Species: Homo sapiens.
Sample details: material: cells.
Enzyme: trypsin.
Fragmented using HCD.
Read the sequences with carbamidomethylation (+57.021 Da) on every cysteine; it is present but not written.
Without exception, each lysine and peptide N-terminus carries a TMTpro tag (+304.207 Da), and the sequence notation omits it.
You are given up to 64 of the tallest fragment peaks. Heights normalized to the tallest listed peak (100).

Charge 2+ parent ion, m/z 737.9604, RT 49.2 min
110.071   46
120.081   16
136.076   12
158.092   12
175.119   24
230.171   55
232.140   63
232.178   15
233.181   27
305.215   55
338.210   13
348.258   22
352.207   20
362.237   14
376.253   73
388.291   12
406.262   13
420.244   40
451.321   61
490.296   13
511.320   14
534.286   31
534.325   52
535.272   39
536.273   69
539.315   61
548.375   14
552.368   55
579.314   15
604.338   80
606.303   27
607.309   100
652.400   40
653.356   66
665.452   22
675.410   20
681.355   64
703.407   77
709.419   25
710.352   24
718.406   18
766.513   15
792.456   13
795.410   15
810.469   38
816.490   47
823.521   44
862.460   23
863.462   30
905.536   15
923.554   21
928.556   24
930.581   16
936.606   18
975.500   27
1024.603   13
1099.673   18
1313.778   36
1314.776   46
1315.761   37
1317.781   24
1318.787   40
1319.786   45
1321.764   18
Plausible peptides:
* AYLGTITK (firm, 99%)
Mods: only the fixed ones
Formula: C56[13C]14H117N11[15N]4O18
Explained intensity: 29%
Organism: Homo sapiens
Neutral mass: 1473.906 Da
Order not shown by the fragments: none
Peak assignments:
110.071   46 <unknown>
120.081   16 <unknown>
136.076   12 <immonium Y>
158.092   12 <unknown>
175.119   24 <unknown>
230.171   55 <unknown>
232.140   63 <unknown>
232.178   15 <unknown>
233.181   27 <unknown>
305.215   55 <tag ion>
338.210   13 <unknown>
348.258   22 <a1>
352.207   20 <unknown>
362.237   14 <unknown>
376.253   73 <b1>
388.291   12 <unknown>
406.262   13 <unknown>
420.244   40 <unknown>
451.321   61 <y1>
490.296   13 <unknown>
511.320   14 <a2>
534.286   31 <unknown>
534.325   52 <unknown>
535.272   39 <unknown>
536.273   69 <unknown>
539.315   61 <b2>
548.375   14 <unknown>
552.368   55 <y2>
579.314   15 <unknown>
604.338   80 <unknown>
606.303   27 <unknown>
607.309   100 <unknown>
652.400   40 <b3>
653.356   66 <unknown>
665.452   22 <y3>
675.410   20 <unknown>
681.355   64 <unknown>
703.407   77 <unknown>
709.419   25 <b4>
710.352   24 <unknown>
718.406   18 <unknown>
766.513   15 <unknown>
792.456   13 <b5-H2O>
795.410   15 <unknown>
810.469   38 <b5>
816.490   47 <unknown>
823.521   44 <y5>
862.460   23 <unknown>
863.462   30 <unknown>
905.536   15 <b6-H2O>
923.554   21 <b6>
928.556   24 <unknown>
930.581   16 <unknown>
936.606   18 <y6>
975.500   27 <unknown>
1024.603   13 <b7>
1099.673   18 <y7>
1313.778   36 <unknown>
1314.776   46 <unknown>
1315.761   37 <unknown>
1317.781   24 <unknown>
1318.787   40 <unknown>
1319.786   45 <unknown>
1321.764   18 <unknown>